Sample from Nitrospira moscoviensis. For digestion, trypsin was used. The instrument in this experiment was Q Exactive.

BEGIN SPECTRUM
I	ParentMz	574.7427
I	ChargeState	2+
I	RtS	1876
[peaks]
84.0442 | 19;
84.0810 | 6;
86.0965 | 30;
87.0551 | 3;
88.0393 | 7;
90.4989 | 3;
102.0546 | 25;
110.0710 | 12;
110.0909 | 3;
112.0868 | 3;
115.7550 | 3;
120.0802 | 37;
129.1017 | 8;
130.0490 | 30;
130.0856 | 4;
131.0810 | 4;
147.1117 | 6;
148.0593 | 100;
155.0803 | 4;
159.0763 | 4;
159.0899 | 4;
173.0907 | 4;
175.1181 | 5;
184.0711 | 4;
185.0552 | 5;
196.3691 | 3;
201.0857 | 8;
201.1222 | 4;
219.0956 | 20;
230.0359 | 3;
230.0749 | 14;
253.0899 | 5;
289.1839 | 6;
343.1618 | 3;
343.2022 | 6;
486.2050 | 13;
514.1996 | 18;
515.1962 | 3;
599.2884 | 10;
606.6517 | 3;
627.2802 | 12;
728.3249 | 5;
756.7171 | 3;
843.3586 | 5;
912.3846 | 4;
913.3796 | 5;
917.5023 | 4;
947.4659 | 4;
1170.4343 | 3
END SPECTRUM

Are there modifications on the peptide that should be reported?
None.

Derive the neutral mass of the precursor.
1147.471 Da, found by subtracting 1.00728 from the m/z and multiplying the difference by 2.

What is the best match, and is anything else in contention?
FNDHITDSAE
Confidence: 0.99
Close rivals: none found

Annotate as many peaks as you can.
y1+ at 148.06; imm. F at 120.08; y1-H2O+ at 130.05; imm. L/I at 86.10; imm. E at 102.05; y2+ at 219.10; imm. E-H2O at 84.04; b4+ at 514.20; int ND at 230.07; a4+ at 486.21; imm. H at 110.07; b5+ at 627.28; a5+ at 599.29; y2-H2O+ at 201.09; imm. D at 88.04; b6+ at 728.32; b8-H2O+ isotope at 913.38; b7+ at 843.36; int DH at 253.09; b8-H2O+ at 912.38; int SA-CO at 131.08; int SA at 159.08; imm. N at 87.06